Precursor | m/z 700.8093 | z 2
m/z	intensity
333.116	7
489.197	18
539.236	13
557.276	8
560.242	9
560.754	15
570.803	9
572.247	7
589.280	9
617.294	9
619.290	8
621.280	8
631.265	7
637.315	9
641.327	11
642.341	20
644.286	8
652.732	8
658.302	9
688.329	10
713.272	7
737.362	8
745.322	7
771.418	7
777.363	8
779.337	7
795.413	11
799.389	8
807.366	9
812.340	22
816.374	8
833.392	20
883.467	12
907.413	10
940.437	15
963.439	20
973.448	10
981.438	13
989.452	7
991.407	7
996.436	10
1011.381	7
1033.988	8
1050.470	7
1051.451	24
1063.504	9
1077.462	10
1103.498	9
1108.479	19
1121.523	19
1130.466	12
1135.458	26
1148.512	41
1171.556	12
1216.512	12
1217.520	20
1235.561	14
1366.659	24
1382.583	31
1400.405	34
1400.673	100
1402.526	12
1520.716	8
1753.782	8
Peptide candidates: {"GQM(ox)QKPFEDASF": 0.85, "something unlisted": 0.15}
PTMs: oxidation on M3
Molecular formula: C61H89N15O21S
Monoisotopic mass: 1399.6078 Da
Bond coverage: 5 of 11
Organism: Homo sapiens
Neutral mass: 1399.604 Da
Cleavage: one end was not made by the enzyme
Order not fixed by the main ion series: G1-Q4, P6-F7, E8-D9, S11-F12
Peak labels: 812.340 y7 | 940.437 y8 | 589.280 b5 | 833.392 b7 | 1077.462 b9 | 539.236 b9(2+) | 1148.512 b10 | 1050.470 y9-H2O | 572.247 b5-NH3 | 816.374 b7-NH3 | 1217.520 b11-H2O

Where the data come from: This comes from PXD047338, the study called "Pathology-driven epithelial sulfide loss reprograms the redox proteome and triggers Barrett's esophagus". Sample origin: Homo sapiens. Conditions of this sample: material: esophageal biopsy. Proteolysis: trypsin. Instrument used: timsTOF Pro 2.